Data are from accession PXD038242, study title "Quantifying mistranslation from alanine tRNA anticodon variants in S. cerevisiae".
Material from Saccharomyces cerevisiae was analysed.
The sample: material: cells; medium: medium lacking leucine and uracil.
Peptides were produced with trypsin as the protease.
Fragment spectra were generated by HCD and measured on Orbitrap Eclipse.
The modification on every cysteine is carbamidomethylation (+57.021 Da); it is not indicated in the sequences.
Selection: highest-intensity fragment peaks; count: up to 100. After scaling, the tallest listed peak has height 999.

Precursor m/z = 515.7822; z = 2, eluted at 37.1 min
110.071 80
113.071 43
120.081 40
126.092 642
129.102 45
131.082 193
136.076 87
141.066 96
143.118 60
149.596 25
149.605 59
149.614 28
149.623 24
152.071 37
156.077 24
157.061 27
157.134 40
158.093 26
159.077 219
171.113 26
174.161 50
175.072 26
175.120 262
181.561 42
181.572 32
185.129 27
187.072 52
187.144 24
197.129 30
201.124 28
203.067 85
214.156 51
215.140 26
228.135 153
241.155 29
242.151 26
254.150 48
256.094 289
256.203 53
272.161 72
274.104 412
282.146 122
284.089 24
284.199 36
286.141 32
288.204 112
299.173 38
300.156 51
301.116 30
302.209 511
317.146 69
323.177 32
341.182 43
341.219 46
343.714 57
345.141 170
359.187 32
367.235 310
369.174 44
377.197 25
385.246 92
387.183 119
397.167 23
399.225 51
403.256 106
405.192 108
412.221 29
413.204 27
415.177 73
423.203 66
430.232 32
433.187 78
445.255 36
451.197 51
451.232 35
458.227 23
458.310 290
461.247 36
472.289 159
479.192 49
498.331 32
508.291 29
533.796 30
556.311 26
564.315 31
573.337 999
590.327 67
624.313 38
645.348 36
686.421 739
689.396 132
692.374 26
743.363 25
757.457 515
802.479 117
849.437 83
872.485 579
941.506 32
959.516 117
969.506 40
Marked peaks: y1+ +R at 175.120 | y2+ +I at 288.204 | y3+ +K(+42.01) at 458.310 | y4+ +D at 573.337 | y5+ +L at 686.421 | y5++ at 343.714 | y6+ +A at 757.457 | y7+ +D at 872.485 | y8+ +S at 959.516 | b2+ +AS at 159.077 | b3+ +D at 274.104 | b4+ +A at 345.141 | b5+ +L at 458.227 | b7+ +DK(+42.01) at 743.363 | y1-NH3+ at 158.093 | y4-NH3+ at 556.311 | y8-H2O+ at 941.506 | b2-H2O+ at 141.066 | b3-H2O+ at 256.094 | a2+ at 131.082 | a4+ at 317.146 | a5+ at 430.232 | int AL-CO at 157.134 | int SD-CO at 175.072 | int AL at 185.129 | int DA at 187.072 | int SD at 203.067 | int K(+42.01)I-CO at 256.203 | int K(+42.01)I at 284.199 | int DK(+42.01) at 286.141 | int DAL at 300.156 | int LDK(+42.01) at 399.225 | imm K(ac)-NH3 at 126.092 | imm K(ac) at 143.118
Shortlist:
1) ASDALDK(+42.01)IR (near certain, 99%)
Mods: acetylation on K7 | Formula: C43H75N13O16 | Precursor error: +4.2 ppm | Explained intensity: 61% | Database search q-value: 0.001 | Measured neutral mass: 1029.550 Da | Cleavage: one end was not made by the enzyme